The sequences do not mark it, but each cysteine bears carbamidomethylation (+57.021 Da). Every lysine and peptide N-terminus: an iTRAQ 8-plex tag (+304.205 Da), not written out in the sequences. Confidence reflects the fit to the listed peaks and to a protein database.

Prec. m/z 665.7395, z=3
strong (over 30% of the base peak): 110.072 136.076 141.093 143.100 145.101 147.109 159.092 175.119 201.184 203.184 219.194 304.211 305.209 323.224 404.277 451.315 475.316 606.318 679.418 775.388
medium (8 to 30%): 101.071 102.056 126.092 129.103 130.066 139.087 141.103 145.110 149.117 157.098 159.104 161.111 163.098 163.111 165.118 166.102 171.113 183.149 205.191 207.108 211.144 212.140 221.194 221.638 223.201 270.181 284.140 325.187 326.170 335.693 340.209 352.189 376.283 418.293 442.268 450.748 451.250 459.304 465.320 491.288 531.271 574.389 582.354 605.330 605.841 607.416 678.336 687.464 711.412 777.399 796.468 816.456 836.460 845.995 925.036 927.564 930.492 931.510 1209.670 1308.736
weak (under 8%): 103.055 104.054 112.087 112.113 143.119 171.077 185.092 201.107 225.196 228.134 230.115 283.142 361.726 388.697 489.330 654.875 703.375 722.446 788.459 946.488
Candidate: VAVLVGTITDDKR, probability 0.99
Modifications: only the fixed ones; Elemental formula: C74[13C]14H155N23[15N]2O26; Calculated monoisotopic mass: 1994.1985 Da; Error: -0.9 ppm; Bonds covered: 8 of 12; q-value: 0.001
Interpreted peaks:
mz,ion
175.119,y1
607.416,y2
304.211,y2 2+
722.446,y3
361.726,y3 2+
1209.670,y8
605.330,y8 2+
1308.736,y9
654.875,y9 2+
711.412,y10 2+
796.468,y12 2+
404.277,b1
475.316,b2
574.389,b3
687.464,b4
376.283,a1
112.087,imm(R-NH3)
305.209,intact tag

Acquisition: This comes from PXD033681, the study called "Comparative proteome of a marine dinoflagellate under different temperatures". Sample from Prorocentrum donghaiense. Cleaved with trypsin. Spectra from Q Exactive, fragmentation method HCD.